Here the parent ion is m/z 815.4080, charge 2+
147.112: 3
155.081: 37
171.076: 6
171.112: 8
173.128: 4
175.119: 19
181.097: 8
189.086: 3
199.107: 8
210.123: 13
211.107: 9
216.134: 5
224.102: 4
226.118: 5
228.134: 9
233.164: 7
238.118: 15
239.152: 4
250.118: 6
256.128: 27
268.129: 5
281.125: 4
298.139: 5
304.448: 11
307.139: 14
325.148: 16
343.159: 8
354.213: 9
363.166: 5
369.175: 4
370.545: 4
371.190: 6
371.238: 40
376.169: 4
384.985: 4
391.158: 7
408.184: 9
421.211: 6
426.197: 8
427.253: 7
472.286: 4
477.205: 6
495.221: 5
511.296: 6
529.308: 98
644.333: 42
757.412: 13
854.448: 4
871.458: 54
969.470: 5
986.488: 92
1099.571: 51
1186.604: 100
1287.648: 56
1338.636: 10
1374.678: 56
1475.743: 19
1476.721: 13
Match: GPTSTSIDNIDGTPVR - secure
Chemical formula: C67H112N20O27 | Calculated monoisotopic mass: 1628.8006 Da | Mass error: +0.5 ppm | Backbone bonds with an ion: 12 of 15 | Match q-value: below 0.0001 | Taxon: Homo sapiens | Stretches of unproven order: G1-P2, I7-D8, P14-V15
Identified fragments:
y11	1186.604
y5	529.308
b10	986.488
y13	1374.678
y12	1287.648
y8	871.458
y10	1099.571
y3	371.238
b2	155.081
b3	256.128
y1	175.119
y14	1475.743
b4-H2O	325.148
b3-H2O	238.118
y7	757.412
a3	228.134
y3-NH3	354.213
int PT	199.107
b5-H2O	426.197
int PT-H2O	181.097
b4	343.159
int PT-CO	171.112
int TS-H2O	171.076
y5-H2O	511.296
y4	472.286
int TS	189.086

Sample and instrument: Taxonomy: Homo sapiens. Sample conditions: material: cells; extract: streptavidin pull-down of biotinylated proteins. The digestion used trypsin. Instrument of acquisition: Q Exactive HF. These are deconvoluted peaks, so an ion of higher charge, the precursor included, can appear at its 1+ m/z.